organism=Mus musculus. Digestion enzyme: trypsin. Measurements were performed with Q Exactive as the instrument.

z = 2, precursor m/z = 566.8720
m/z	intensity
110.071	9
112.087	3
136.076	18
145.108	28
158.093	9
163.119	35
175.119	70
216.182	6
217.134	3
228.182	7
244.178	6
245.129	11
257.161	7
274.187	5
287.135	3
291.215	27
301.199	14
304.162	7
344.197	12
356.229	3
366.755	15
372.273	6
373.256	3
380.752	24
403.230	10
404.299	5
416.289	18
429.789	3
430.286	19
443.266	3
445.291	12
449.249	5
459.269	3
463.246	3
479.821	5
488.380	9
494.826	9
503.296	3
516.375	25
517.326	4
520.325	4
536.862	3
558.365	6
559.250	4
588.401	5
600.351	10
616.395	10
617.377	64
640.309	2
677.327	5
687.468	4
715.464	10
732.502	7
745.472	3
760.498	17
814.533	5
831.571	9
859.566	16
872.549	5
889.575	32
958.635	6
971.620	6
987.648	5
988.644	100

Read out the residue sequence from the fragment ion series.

Converting the precursor at m/z 566.8720 (2+) to neutral mass gives 1131.729 Da.

y fragments, read from the C-terminus, starting with one water and one proton (19.018):
y1 175.119: +156.101 = R
y2 274.187: +99.068 = V
y3 373.256: +99.069 = V
y4 520.325: +147.069 = F
y5 617.377: +97.052 = P
y6 889.575: +272.198 = K(+144.10)
MH+ minus the last y ion: 243.16 = V with the terminal +144.10

b ladder from the N-terminus, baseline proton = 1.007:
b1 244.178: +243.171 = V with the terminal +144.10
b2 516.375: +272.197 = K(+144.10)
b4 760.498: +244.123 = possibly F + P, or L/I + M
b5 859.566: +99.068 = V
b6 958.635: +99.069 = V
Remaining mass between the last b ion and MH+ - H2O: 156.09 = R

The matched peptide reads [+144.1021]-VK[+144.1021]PFVVR and has a calculated mass of 1131.737 Da.

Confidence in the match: probable
Annotation: 112.087 is imm(R-17); 145.108 is intact tag; 158.093 is y1-17; 175.119 is y1; 216.182 is a1; 217.134 is int. PF-28; 244.178 is b1; 245.129 is int. PF; 257.161 is y2-17; 274.187 is y2; 344.197 is int. PFV; 356.229 is y3-17; 373.256 is y3; 380.752 is b4^2; 430.286 is b5^2; 443.266 is int. PFVV; 445.291 is y6^2; 479.821 is b6^2; 488.380 is a2; 503.296 is y4-17; 516.375 is b2; 517.326 is int. K[+144.1021]PF; 520.325 is y4; 558.365 is prec-17^2; 600.351 is y5-17; 616.395 is int. K[+144.1021]PFV; 617.377 is y5; 732.502 is a4; 760.498 is b4; 831.571 is a5; 859.566 is b5; 872.549 is y6-17; 889.575 is y6; 958.635 is b6